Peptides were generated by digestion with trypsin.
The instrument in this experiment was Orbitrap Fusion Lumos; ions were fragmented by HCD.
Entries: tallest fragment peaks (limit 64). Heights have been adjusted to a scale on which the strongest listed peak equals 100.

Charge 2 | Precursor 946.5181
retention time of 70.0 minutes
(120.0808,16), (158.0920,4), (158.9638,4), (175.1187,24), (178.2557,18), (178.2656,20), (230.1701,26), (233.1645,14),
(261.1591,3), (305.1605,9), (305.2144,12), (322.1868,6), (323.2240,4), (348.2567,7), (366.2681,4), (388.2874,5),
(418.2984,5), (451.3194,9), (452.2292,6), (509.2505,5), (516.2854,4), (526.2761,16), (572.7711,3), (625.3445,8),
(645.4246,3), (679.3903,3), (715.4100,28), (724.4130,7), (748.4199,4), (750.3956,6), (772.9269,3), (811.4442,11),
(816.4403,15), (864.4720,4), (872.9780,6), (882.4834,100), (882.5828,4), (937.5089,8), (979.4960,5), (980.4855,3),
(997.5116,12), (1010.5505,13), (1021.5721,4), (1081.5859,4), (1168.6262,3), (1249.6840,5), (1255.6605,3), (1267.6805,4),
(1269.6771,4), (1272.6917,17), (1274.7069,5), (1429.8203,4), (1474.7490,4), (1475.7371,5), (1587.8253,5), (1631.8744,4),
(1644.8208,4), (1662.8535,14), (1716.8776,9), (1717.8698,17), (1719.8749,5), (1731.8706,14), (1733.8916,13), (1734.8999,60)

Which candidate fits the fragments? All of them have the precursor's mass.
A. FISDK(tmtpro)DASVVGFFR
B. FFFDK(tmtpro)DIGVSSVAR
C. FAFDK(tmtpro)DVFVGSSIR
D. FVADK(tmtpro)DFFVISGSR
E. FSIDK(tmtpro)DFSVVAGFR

(A)
How many b and y ions match? 19 for A, 2 for B, 2 for C, 2 for D and 9 for E.

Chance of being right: 99%
Ion assignments:
Imm-F	120.0808
y1-NH3	158.0920
y1	175.1187
a2	233.1645
b2	261.1591
y2-NH3	305.1605
whole tag	305.2144
y2	322.1868
y3-NH3	452.2292
y4-NH3	509.2505
y4	526.2761
y5	625.3445
y10^2+	715.4100
y6	724.4130
internal-SDK(tmtpro)D	750.3956
y11^2+	772.9269
y7	811.4442
y12^2+	816.4403
y8-H2O	864.4720
y13^2+	872.9780
y8	882.4834
precursor-H2O^2+	937.5089
y9-H2O	979.4960
y9-NH3	980.4855
y9	997.5116
b6	1010.5505
b7	1081.5859
b8	1168.6262
b9-H2O	1249.6840
b9	1267.6805
y10	1429.8203
y12	1631.8744